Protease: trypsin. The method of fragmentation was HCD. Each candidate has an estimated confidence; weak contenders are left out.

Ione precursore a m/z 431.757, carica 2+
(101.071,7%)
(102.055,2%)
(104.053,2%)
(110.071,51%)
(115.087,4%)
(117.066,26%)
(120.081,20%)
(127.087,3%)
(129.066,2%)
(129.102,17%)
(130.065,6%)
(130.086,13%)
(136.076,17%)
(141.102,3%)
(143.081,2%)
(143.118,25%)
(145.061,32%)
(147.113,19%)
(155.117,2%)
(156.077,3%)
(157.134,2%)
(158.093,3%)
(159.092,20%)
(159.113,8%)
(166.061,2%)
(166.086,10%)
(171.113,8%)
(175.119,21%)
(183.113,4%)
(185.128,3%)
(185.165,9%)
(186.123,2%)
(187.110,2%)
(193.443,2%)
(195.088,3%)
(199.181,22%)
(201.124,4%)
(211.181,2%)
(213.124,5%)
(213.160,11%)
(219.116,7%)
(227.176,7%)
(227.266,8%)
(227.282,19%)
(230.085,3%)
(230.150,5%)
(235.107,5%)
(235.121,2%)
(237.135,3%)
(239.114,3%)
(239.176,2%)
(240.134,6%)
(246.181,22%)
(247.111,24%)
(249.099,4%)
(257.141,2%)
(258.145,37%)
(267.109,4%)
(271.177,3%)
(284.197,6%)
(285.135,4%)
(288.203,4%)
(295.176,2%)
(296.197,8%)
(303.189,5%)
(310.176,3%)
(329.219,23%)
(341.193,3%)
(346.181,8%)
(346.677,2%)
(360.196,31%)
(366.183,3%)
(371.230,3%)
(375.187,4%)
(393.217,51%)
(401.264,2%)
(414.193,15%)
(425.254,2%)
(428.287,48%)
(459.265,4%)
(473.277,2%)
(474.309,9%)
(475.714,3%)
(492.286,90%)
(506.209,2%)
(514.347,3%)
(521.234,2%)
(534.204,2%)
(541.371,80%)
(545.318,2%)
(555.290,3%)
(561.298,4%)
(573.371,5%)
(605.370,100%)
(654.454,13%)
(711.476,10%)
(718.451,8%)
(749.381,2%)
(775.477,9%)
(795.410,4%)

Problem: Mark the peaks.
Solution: {"147.113": "y1 +K", "246.181": "y2 +V", "393.217": "y3 +M(ox)", "492.286": "y4 +V", "605.370": "y5 +L", "303.189": "y5++", "718.451": "y6 +L", "775.477": "y7 +G", "145.061": "b2 +SG", "258.145": "b3 +L", "371.230": "b4 +L", "129.102": "y1-H2O", "130.086": "y1-NH3", "329.219": "y3-CH4SO", "428.287": "y4-CH4SO", "541.371": "y5-CH4SO", "654.454": "y6-CH4SO", "711.476": "y7-CH4SO", "240.134": "b3-H2O", "117.066": "a2", "230.150": "a3", "284.197": "int(GLL)", "346.181": "int(VM(ox)V)", "360.196": "int(LVM(ox))", "459.265": "int(LVM(ox)V)", "473.277": "int(LLVM(ox))", "104.053": "imm. M"}

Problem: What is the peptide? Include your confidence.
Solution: SGLLVM(ox)VK
Match confidence: high
Other contenders: none in contention

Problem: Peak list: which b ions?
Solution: b2, b3 and b4.

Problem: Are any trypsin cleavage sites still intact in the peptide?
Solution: Zero.

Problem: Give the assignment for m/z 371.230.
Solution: m/z 371.230 is b4: the first 4 residues (SGLL), charge 1+.